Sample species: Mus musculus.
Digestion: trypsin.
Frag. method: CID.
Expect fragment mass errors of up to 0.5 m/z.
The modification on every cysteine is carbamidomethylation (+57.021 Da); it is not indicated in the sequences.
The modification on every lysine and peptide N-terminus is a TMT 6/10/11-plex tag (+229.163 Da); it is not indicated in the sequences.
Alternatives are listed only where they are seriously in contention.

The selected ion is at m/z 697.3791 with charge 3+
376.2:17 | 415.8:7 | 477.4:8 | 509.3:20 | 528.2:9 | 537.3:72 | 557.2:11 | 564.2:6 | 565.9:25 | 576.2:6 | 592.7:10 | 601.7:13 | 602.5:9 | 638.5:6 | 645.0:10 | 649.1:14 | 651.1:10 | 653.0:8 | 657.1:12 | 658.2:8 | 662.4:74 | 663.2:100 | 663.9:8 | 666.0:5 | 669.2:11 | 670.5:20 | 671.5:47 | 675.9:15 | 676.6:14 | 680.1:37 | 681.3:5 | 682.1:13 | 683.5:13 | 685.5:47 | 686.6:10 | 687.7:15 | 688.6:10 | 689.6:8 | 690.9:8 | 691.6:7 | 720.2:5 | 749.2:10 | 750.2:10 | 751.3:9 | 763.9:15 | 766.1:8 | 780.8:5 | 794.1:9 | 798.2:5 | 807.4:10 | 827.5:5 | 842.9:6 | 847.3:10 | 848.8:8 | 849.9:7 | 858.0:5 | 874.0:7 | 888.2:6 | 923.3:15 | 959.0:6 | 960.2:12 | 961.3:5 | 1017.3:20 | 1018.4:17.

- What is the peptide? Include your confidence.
  AVSAECLGPPLDSSTK
Confidence: secure, 99%

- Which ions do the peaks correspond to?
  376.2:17 y1 | 415.8:7 unknown | 477.4:8 y2 | 509.3:20 b8^2+ | 528.2:9 unknown | 537.3:72 y8^2+ | 557.2:11 unknown | 564.2:6 y3 | 565.9:25 y9^2+ | 576.2:6 unknown | 592.7:10 unknown | 601.7:13 unknown | 602.5:9 unknown | 638.5:6 unknown | 645.0:10 unknown | 649.1:14 unknown | 651.1:10 y4 | 653.0:8 unknown | 657.1:12 unknown | 658.2:8 unknown | 662.4:74 unknown | 663.2:100 b11^2+ | 663.9:8 unknown | 666.0:5 unknown | 669.2:11 b5-H2O | 670.5:20 unknown | 671.5:47 unknown | 675.9:15 unknown | 676.6:14 unknown | 680.1:37 unknown | 681.3:5 unknown | 682.1:13 unknown | 683.5:13 unknown | 685.5:47 unknown | 686.6:10 unknown | 687.7:15 unknown | 688.6:10 unknown | 689.6:8 unknown | 690.9:8 unknown | 691.6:7 unknown | 720.2:5 b12^2+ | 749.2:10 unknown | 750.2:10 unknown | 751.3:9 unknown | 763.9:15 b13^2+ | 766.1:8 unknown | 780.8:5 unknown | 794.1:9 unknown | 798.2:5 unknown | 807.4:10 b14^2+ | 827.5:5 unknown | 842.9:6 unknown | 847.3:10 b6 | 848.8:8 b15-H2O^2+ | 849.9:7 unknown | 858.0:5 b15^2+ | 874.0:7 unknown | 888.2:6 unknown | 923.3:15 unknown | 959.0:6 unknown | 960.2:12 b7 | 961.3:5 b7 isotope | 1017.3:20 b8 | 1018.4:17 unknown.

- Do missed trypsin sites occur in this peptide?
  None.